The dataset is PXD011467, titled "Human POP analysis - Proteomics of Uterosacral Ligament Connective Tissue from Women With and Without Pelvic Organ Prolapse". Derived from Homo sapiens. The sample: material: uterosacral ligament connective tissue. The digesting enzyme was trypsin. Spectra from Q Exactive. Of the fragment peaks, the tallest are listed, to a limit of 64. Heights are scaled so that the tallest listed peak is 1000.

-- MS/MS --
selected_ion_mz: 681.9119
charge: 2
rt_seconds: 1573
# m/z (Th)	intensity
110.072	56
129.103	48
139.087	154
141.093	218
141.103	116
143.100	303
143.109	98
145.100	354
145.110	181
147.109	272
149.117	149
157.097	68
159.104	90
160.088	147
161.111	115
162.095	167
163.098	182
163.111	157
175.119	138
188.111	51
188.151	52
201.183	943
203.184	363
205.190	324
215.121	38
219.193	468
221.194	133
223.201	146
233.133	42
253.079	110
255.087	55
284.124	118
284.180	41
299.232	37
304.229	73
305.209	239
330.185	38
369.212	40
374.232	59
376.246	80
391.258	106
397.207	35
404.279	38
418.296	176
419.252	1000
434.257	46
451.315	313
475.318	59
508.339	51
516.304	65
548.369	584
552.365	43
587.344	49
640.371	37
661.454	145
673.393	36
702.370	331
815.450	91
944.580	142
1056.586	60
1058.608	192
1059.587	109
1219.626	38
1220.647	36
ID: [iTRAQ8plex]-NPADLPK[iTRAQ8plex] (confidence 99%)
Modified residues: an iTRAQ 8-plex tag on the N-terminus and an iTRAQ 8-plex tag on K7; Theoretical neutral mass: 1361.8128 Da; Explained intensity: 32%; Protein's organism: Homo sapiens; Neutral mass: 1361.809 Da
Ions assigned: b1 419.252; y2 548.369; b4 702.370; y1 451.315; tag ion 305.209; y3 661.454; y6 944.580; internal PAD 284.124; a1 391.258; b5 815.450; b2 516.304; b3 587.344; precursor-NH3++ 673.393; internal PADL 397.207